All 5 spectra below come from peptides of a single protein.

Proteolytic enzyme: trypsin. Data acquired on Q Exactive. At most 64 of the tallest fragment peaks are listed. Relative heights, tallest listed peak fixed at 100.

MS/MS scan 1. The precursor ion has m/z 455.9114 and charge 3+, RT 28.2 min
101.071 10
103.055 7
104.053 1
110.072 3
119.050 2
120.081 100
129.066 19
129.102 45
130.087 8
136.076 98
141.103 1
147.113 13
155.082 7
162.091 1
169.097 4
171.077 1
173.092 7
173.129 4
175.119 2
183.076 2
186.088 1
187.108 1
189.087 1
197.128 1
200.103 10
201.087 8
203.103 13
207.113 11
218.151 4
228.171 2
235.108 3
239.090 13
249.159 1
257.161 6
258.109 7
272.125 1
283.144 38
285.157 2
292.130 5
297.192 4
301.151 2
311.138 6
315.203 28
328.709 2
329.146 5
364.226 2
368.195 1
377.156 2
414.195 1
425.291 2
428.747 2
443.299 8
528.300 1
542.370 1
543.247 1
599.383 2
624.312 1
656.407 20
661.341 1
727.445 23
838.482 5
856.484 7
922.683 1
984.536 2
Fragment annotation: 101.071 is AG-CO internal, 120.081 is imm(F), 129.066 is AG internal, 129.102 is y1-H2O, 130.087 is y1-NH3, 136.076 is imm(Y), 141.103 is PA-CO internal, 147.113 is y1, 169.097 is PA internal, 173.092 is AE-CO internal, 183.076 is AE-H2O internal, 186.088 is AGG internal, 200.103 is AGA internal, 201.087 is AE internal, 207.113 is YA-CO internal, 218.151 is y2, 228.171 is VK internal, 235.108 is YA internal, 258.109 is GAE internal, 272.125 is AEA internal, 283.144 is a2, 285.157 is AGGV internal, 292.130 is YAG internal, 297.192 is y3-H2O, 311.138 is b2, 315.203 is y3, 328.709 is y7^2, 329.146 is AGAE internal, 364.226 is y8^2, 428.747 is y9^2, 443.299 is y4, 528.300 is y12^2, 542.370 is y5, 599.383 is y6, 656.407 is y7, 727.445 is y8, 838.482 is y9-H2O, 856.484 is y9, 984.536 is y11
ID: FYAGAEAGGVKPAK
Match confidence: 0.99

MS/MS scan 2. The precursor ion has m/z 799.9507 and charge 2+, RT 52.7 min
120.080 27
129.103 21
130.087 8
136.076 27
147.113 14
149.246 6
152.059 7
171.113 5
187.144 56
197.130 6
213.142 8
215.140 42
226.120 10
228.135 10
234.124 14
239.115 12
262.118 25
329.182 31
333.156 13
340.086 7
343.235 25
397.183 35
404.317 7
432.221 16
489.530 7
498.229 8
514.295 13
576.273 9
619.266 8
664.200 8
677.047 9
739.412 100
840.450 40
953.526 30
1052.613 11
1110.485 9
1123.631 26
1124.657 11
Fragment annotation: 120.080 is imm(F), 129.103 is y1-H2O, 130.087 is y1-NH3, 147.113 is y1, 171.113 is AV internal, 187.144 is a2, 197.130 is b2-H2O, 215.140 is b2, 226.120 is PQ internal, 228.135 is LN internal, 234.124 is NF-CO internal, 262.118 is NF internal, 329.182 is b3, 333.156 is NFA internal, 343.235 is y3, 397.183 is PQGN internal, 432.221 is NFAV internal, 514.295 is y5, 739.412 is y7, 840.450 is y8, 953.526 is y9, 1052.613 is y10, 1123.631 is y11
ID: TLNFAVLTPQGNPVK
Match confidence: 0.99

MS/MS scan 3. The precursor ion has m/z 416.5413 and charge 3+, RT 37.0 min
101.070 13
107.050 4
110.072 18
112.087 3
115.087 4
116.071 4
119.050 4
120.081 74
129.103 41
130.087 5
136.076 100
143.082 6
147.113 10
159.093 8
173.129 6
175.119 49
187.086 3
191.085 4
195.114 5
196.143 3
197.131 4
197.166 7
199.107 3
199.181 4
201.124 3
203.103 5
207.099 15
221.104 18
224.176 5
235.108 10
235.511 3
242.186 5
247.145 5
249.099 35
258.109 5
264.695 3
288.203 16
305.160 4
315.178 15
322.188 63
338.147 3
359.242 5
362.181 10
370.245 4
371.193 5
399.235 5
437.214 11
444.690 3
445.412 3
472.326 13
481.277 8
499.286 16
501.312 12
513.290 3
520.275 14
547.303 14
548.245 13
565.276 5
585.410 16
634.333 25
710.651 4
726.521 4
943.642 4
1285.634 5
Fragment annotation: 101.070 is imm(Q), 112.087 is imm(R-NH3), 120.081 is imm(F), 136.076 is imm(Y), 175.119 is y1, 224.176 is b2-H2O, 242.186 is b2, 305.160 is y2-NH3, 322.188 is y2, 437.214 is y3, 520.275 is b4, 548.245 is y4-NH3, 565.276 is y4
ID: KLYDYQDFR
Match confidence: 0.99
Likely also present: KLQELSMQIR/3 at m/z 415.91, with 288.203 is y2, 370.245 is b3, 499.286 is b4, 547.303 is y4, 634.333 is y5

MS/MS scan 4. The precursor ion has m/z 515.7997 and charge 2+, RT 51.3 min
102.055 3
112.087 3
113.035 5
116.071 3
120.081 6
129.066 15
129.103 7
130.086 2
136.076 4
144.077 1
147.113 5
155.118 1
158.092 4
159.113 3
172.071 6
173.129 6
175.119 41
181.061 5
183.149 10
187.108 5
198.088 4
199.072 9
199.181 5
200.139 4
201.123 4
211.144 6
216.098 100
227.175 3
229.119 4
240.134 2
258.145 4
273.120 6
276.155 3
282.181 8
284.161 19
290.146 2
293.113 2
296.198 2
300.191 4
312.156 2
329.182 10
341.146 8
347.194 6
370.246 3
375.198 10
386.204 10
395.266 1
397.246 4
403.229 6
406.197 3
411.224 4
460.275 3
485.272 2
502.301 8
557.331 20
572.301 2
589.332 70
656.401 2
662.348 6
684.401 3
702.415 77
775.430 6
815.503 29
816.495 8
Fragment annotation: 112.087 is imm(R-NH3), 158.092 is y1-NH3, 159.113 is SV-CO internal, 173.129 is LS-CO internal, 175.119 is y1, 187.108 is SV internal, 198.088 is b2-H2O, 199.072 is b2-NH3, 199.181 is IL-CO internal, 201.123 is LS internal, 216.098 is b2, 227.175 is IL internal, 229.119 is LD internal, 273.120 is y2-NH3, 282.181 is LSV-H2O internal, 290.146 is y2, 300.191 is LSV internal, 312.156 is b3-NH3, 329.182 is b3, 386.204 is y3-NH3, 403.229 is y3, 485.272 is y4-NH3, 502.301 is y4, 572.301 is y5-NH3, 589.332 is y5, 684.401 is y6-H2O, 702.415 is y6, 815.503 is y7
ID: TNILSVLDR
Match confidence: 0.99
Likely also present: KQIYELIVPIAEK/3 at m/z 515.31, with 147.113 is y1, 276.155 is y2, 347.194 is y3, 370.246 is b3, 460.275 is y4, 557.331 is y5, 656.401 is y6, 662.348 is b5, 775.430 is b6

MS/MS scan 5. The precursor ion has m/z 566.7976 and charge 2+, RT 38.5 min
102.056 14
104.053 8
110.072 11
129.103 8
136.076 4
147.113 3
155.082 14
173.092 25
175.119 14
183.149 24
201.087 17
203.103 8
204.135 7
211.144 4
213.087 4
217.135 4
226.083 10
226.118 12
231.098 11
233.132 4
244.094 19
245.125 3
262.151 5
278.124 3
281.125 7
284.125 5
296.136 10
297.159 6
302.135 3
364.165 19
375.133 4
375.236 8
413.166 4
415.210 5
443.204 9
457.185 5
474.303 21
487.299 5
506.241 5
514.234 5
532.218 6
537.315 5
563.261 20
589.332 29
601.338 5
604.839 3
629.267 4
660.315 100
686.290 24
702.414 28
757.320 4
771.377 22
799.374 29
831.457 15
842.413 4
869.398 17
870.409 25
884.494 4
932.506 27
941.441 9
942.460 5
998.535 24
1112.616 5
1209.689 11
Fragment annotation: 102.056 is imm(E), 173.092 is a2, 175.119 is y1, 201.087 is b2, 245.125 is y2-NH3, 262.151 is y2, 284.125 is b3-H2O, 302.135 is b3, 375.236 is y3, 413.166 is b4-H2O, 474.303 is y4, 589.332 is y5, 702.414 is y6, 831.457 is y7, 932.506 is y8
ID: AETEIDVLSR
Match confidence: 0.99
Likely also present: ASHFADGIAAVPGAAC[Carbamidomethyl]GK/3 at m/z 567.28, with 147.113 is y1, 204.135 is y2, 296.136 is b3, 364.165 is y3, 443.204 is b4, 506.241 is y5, 563.261 is y6, 629.267 is b6, 660.315 is y7, 686.290 is b7, 799.374 is b8, 870.409 is b9

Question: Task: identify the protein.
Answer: Alpha-2-macroglobulin domain-containing protein (TPE_2584, S6A540, Treponema pedis).